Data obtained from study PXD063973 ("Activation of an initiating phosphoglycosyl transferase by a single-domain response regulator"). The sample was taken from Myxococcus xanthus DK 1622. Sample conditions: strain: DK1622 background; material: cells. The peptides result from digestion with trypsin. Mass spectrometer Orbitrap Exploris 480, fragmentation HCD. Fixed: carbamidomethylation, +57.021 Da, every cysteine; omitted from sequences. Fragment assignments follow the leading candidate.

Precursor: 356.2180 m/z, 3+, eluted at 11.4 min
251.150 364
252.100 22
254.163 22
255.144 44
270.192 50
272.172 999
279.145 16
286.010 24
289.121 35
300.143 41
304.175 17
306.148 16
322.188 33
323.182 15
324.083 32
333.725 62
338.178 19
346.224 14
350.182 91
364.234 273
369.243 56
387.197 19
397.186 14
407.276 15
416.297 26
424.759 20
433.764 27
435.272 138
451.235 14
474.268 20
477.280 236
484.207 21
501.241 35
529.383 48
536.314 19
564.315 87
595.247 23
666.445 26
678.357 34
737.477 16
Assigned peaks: y5++ 333.725 | y6++ 369.243 | y3 416.297 | y7-H2O++ 424.759 | y7++ 433.764 | y8++ 477.280 | y4 529.383 | y5 666.445 | y6 737.477
Candidates:
1. ISEAHLLKR (confidence 0.99)
Intensity explained: 17%; Backbone bonds with an ion: 6 of 8; Protein: FAD-binding FR-type domain-containing protein (MXAN_5336, Q1D1I7); Protein's organism: Myxococcus xanthus
Another precursor seems to contribute: LHLAENDPR (3+, m/z 355.52): b2 251.150 | y2 272.172 | b3 364.234 | y3 387.197 | b4 435.272 | y4 501.241 | b5 564.315 | b6 678.357